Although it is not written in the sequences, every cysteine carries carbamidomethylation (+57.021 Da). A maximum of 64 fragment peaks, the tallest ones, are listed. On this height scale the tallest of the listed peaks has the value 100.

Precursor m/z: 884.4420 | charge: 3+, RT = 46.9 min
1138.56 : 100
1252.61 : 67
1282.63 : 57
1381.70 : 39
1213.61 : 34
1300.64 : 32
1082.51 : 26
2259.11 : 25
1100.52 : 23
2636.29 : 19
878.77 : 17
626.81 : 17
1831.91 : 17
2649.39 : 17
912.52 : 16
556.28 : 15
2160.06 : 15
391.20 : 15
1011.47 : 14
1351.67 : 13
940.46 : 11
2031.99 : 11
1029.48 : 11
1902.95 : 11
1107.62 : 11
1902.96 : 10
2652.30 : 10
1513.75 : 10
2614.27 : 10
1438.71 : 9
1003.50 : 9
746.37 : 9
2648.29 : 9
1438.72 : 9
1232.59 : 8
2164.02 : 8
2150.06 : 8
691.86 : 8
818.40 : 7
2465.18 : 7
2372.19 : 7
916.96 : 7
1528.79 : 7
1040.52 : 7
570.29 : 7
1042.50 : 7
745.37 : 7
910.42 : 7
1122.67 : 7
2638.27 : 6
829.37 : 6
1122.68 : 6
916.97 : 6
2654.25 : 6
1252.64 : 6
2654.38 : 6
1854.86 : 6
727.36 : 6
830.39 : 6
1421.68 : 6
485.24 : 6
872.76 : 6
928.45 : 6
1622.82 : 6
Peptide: AVADQAGDTVTAISVNPTDSSDLLYK (probable, 90%)
Modifications: none | Error: +2.6 ppm | Bond coverage: 10 of 25 | Residues whose order the peaks leave open: A1-Q5, G7-T9, V10-T11, P17-T18, D19-K26
Interpreted peaks: y8 (940.46), y10 (1138.56), y11 (1252.61), y11^2 (626.81), y12 (1351.67), y13 (1438.71), y15 (1622.82), b5 (485.24), b6 (556.28), b9 (829.37), b11 (1029.48), b12 (1100.52), b13 (1213.61), b14 (1300.64), b16 (1513.75), y13-NH3 (1421.68), y21-NH3 (2150.06), y24-NH3^2 (1232.59), b10-H2O (910.42), b11-H2O (1011.47), b12-H2O (1082.51), b14-H2O (1282.63), b15-H2O (1381.70), p-NH3^3 (878.77)
Apparently also in the isolation window: NYIVQEAPIM(ox)EPELQAKFPEMR (3+, m/z 883.77): b3 (391.20), b7 (818.40), y15 (1831.91), y16 (1902.95), y17 (2031.99), y18 (2160.06), y19 (2259.11), y20 (2372.19)

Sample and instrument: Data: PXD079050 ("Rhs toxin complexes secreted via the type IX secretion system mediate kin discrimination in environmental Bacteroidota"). The biological material was derived from Chryseobacterium nematophagum. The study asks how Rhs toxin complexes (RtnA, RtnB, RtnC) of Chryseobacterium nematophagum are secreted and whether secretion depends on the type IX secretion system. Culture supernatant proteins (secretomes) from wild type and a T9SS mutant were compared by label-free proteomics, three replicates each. Experimental condition: material: culture supernatant (secreted proteins); genotype: wild type; time: overnight culture; extract: TCA precipitation. Digest: trypsin. Data were collected on timsTOF HT.